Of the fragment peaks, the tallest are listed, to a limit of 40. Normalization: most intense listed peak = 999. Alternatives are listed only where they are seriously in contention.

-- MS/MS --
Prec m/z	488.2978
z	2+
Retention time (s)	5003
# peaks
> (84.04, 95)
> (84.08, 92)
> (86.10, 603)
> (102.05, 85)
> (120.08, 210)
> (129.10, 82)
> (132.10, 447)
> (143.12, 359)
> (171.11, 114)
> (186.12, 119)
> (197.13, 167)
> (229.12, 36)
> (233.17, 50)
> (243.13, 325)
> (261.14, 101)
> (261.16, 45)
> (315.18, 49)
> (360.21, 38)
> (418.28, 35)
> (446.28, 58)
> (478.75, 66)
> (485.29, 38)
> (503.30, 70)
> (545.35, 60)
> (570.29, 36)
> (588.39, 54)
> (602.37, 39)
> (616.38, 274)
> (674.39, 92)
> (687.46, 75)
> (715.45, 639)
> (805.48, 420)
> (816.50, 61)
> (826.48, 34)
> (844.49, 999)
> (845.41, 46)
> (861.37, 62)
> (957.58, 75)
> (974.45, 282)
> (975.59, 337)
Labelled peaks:
y1 +I 132.10
y2 +E 261.14
y3 +V 360.21
y7 805.48
b2 +GI 171.11
b5 +GKF 503.30
b6 +I 616.38
b7 +V 715.45
b8 +E 844.49
y2-H2O 243.13
b5-H2O 485.29
b8-H2O 826.48
a2 143.12
a6 588.39
a7 687.46
a8 816.50
p 975.59
int GK 186.12
int VE 229.12
int FI-CO 233.17
int FI 261.16
int IGKF 446.28
imm E-H2O 84.04
imm K-NH3 84.08
imm L/I 86.10
imm E 102.05
imm F 120.08
Assignment: GIGKFIVEI
Certainty: 99%
Not ruled out: n/a
Mods: none
Elemental formula: C47H78N10O12
Precursor mass error: +1.0 ppm
Cleavages seen: 5 of 8
Taxon: Homo sapiens
Precursor neutral mass: 974.581 Da

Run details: Source organism: Homo sapiens. The sample: run type: fraction series; strain: SK-N-MC expressing HLA-A*02:01; material: cells; health: Ewing sarcoma; treatment: untreated; extract: HLA class I peptides (bb7.2 immunoprecipitation); fraction: 4. Digestion protocol: none (no protease). Run on Orbitrap Fusion.